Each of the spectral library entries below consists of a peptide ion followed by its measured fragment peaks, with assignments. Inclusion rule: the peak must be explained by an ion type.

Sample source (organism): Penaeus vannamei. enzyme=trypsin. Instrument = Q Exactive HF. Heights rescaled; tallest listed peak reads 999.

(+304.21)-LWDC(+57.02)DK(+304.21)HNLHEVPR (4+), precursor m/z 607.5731
110.071 (999) (immonium H)
159.091 (174) (immonium W)
175.119 (554) (y1)
272.170 (199) (y2)
319.173 (190) (y5++)
371.240 (201) (y3)
418.291 (401) (b1)
500.284 (248) (y4)
501.273 (148) (y8++)
559.954 (198) (b8+++)
603.317 (214) (precursor-NH3++++)
603.565 (174) (precursor-NH3++++ isotope)
637.339 (430) (y5)
708.363 (142) (int. C(+57.02)DK(+304.21))
713.877 (208) (b6++)
719.392 (196) (b3)
750.430 (181) (y6)
864.471 (205) (y7)
Confidence: very strong, 99%

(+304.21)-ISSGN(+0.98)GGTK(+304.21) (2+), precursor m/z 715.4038
305.207 (550) (intact tag)
390.295 (219) (a1)
418.291 (999) (b1)
451.313 (361) (y1)
487.316 (93) (b2-H2O)
505.322 (143) (b2)
552.357 (74) (y2)
649.379 (115) (b4)
666.404 (562) (y4)
706.903 (95) (precursor-NH3++)
764.403 (449) (b5)
781.444 (81) (y5)
838.450 (101) (y6)
878.438 (93) (b7)
925.478 (97) (y7)
1012.515 (367) (y8)
Confidence: very strong, 99%

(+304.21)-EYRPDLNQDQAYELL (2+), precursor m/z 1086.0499
101.071 (72) (immonium Q)
132.102 (78) (y1)
136.076 (403) (immonium Y)
207.112 (68) (int. AY-CO)
213.086 (105) (int. PD)
215.139 (69) (int. EL-CO)
228.134 (99) (int. LN)
229.116 (74) (int. DL)
235.107 (70) (int. AY)
243.134 (69) (int. EL)
245.186 (134) (y2)
293.113 (197) (int. YE)
434.253 (320) (b1)
709.847 (80) (b9-NH3++)
718.359 (794) (b9++)
753.427 (101) (b3)
773.879 (101) (b10-NH3++)
782.388 (914) (b10++)
809.396 (141) (b11-NH3++)
817.908 (999) (b11++)
899.439 (365) (b12++)
955.445 (119) (b13-NH3++)
963.961 (531) (b13++)
965.496 (279) (b5)
1020.506 (81) (b14++)
1435.705 (150) (b9)
Confidence: very strong, 99%

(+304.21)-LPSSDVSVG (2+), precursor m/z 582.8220
157.097 (14) (y2-H2O)
159.113 (133) (int. VS-CO)
169.096 (32) (int. VS-H2O)
175.108 (131) (y2)
185.091 (21) (int. PS)
187.108 (159) (int. VS)
254.113 (20) (int. PSS-H2O)
262.139 (26) (y3)
272.124 (12) (int. PSS)
284.124 (43) (int. SDV-H2O)
302.135 (11) (int. SDV)
387.150 (161) (int. PSSD)
389.166 (13) (int. SSDV)
390.296 (81) (a1)
418.290 (999) (b1)
458.224 (26) (y5-H2O)
486.217 (29) (int. PSSDV)
515.342 (12) (b2)
602.372 (40) (b3)
671.397 (17) (b4-H2O)
689.408 (27) (b4)
786.416 (20) (b5-H2O)
804.434 (337) (b5)
903.501 (39) (b6)
972.525 (194) (b7-H2O)
990.532 (47) (b7)
Confidence: very strong, 99%

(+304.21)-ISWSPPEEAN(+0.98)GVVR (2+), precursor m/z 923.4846
102.055 (74) (immonium E)
175.119 (358) (y1)
390.297 (194) (a1)
418.291 (999) (b1)
430.277 (901) (y4)
487.315 (175) (b2-H2O)
505.324 (281) (b2)
534.768 (71) (y10++)
616.344 (149) (y6)
663.409 (102) (a3)
673.394 (88) (b3-H2O)
691.404 (135) (b3)
745.378 (83) (y7)
760.430 (132) (b4-H2O)
778.439 (244) (b4)
914.482 (123) (precursor-H2O++)
971.479 (98) (y9)
1068.533 (554) (y10)
1155.562 (282) (y11)
1341.651 (167) (y12)
1428.675 (506) (y13)
Confidence: very strong, 98%